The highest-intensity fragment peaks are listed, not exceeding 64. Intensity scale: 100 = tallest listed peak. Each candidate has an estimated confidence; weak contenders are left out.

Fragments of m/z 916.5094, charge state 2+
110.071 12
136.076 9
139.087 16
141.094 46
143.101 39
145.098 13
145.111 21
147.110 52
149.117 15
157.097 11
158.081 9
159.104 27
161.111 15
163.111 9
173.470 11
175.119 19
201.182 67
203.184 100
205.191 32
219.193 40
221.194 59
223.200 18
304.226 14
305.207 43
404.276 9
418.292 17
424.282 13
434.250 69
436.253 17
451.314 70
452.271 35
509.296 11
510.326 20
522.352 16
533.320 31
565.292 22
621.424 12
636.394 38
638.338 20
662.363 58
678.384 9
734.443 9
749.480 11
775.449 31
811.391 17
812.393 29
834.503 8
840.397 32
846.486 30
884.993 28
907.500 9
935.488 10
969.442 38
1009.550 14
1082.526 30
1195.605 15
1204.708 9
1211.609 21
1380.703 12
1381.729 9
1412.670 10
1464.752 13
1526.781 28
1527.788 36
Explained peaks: 451.314 -> y1 +K(itraq8); 522.352 -> y2 +A; 621.424 -> y3 +V; 434.250 -> b1 +(itraq8)-E; 533.320 -> b2 +V; 662.363 -> b3 +E; 775.449 -> b4 +I; 846.486 -> b5 +A; 1009.550 -> b6 +Y; 1211.609 -> b8 +SD; 1381.729 -> b10 +VA; 907.500 -> p-H2O++; 136.076 -> Y immonium
Call: (itraq8)-EVEIAYSDVAK(itraq8)
How sure: 0.99
Elemental formula: C68[13C]14H134N18[15N]2O26
Theoretical neutral mass: 1831.0189 Da
Precursor error: -8.0 ppm
Share of listed intensity explained: 24%
Backbone bonds with an ion: 9 of 10
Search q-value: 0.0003
Organism: Sus scrofa
Observed mass: 1831.004 Da

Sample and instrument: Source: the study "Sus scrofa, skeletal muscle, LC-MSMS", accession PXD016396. Sampled organism(s): Sus scrofa domesticus. Sample conditions: run type: fraction series; strain: Duroc x Landrace x Large White crossbred; material: longissimus dorsi skeletal muscle; multiplexed diets: control (1.31% lysine), lysine deficiency (0.83% lysine), lysine rescue, pooled reference; fraction: 8. Peptides were generated by digestion with trypsin. Instrument = Orbitrap Fusion; fragmentation = HCD.